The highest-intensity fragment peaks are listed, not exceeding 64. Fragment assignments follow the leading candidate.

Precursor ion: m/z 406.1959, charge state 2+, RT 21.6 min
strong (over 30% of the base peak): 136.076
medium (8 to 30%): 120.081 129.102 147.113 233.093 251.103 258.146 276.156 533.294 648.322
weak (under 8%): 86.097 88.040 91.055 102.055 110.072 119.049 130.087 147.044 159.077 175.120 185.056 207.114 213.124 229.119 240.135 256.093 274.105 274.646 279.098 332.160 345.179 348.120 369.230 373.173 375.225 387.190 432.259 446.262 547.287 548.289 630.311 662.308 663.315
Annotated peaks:
| m/z | ion |
|---|---|
| 147.113 | y1+ +K |
| 375.225 | y3+ +EV |
| 446.262 | y4+ +A |
| 648.322 | y6+ +SD |
| 251.103 | b2+ +YS |
| 129.102 | y1-H2O+ |
| 130.087 | y1-NH3+ |
| 630.311 | y6-H2O+ |
| 233.093 | b2-H2O+ |
| 348.120 | b3-H2O+ |
| 229.119 | internal-EV |
| 256.093 | internal-SDA-H2O |
| 274.105 | internal-SDA |
| 88.040 | Imm-D |
| 102.055 | Imm-E |
| 136.076 | Imm-Y |
First choice: YSDAEVK
How sure: 75%
Runners-up: YSDAVEK (prob. 20%)
The order of two neighbouring residues is in doubt.
Observed mass: 810.377 Da

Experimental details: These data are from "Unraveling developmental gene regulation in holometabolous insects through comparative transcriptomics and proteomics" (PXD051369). This sample is of Bombyx mori origin. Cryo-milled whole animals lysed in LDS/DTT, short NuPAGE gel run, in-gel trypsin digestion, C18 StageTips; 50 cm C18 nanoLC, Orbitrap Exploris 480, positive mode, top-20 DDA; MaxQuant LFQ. Experimental condition: material: whole animal; time: pupa, day 3 post-pupation; stage: pupa. The proteins had been digested by trypsin. The measurements used Orbitrap Exploris 480 as the mass spectrometer and HCD for fragmentation.